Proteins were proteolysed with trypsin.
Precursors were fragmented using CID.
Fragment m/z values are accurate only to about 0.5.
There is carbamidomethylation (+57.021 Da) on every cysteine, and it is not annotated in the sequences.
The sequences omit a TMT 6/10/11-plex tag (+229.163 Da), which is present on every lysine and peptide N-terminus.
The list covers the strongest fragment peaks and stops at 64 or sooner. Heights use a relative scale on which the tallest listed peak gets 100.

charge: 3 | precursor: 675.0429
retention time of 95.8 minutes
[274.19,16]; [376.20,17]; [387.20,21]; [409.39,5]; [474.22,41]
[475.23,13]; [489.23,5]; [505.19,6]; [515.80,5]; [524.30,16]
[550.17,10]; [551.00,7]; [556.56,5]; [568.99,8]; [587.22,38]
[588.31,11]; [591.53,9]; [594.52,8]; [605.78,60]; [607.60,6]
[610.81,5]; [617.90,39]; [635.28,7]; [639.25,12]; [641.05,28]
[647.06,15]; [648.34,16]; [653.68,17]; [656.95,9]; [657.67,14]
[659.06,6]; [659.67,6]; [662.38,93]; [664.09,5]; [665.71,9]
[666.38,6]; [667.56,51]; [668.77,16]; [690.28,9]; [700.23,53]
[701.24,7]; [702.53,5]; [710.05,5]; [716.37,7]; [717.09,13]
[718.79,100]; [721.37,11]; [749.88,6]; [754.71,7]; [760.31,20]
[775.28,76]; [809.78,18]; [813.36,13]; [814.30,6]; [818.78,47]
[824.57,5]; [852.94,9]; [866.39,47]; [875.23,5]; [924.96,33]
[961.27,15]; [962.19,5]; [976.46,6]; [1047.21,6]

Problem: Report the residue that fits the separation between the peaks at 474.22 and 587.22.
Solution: The spacing of 113.00 matches leucine or isoleucine (L/I), whose residue mass is 113.08.

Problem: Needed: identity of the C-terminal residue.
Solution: R, that is, arginine.

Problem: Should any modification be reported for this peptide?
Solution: None.

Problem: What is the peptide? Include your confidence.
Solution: FQGQQNDYILLSLVR
Chance of being right: 0.99

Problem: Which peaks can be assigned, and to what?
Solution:
274.19 y2
387.20 y3
474.22 y4
475.23 y4 M+1
505.19 b2
524.30 b7^2
587.22 y5
588.31 y5 M+1
605.78 b8^2
662.38 b9^2
667.56 y11^2
690.28 b4
700.23 y6
701.24 y6 M+1
718.79 b10^2
760.31 y13^2
775.28 b11^2
809.78 b12-H2O^2
813.36 y7
814.30 y7 M+1
818.78 b12^2
866.39 b13-H2O^2
924.96 b14^2
976.46 y8

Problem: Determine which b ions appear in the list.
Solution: b2, b4, b7, b8, b9, b10, b11, b12 and b14.

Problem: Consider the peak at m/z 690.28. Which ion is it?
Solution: The ion b4 accounts for m/z 690.28: the first 4 residues (FQGQ), charge 1+.

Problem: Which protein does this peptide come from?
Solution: RNA helicase aquarius (Aqr, Q8CFQ3), residues 1267 to 1281.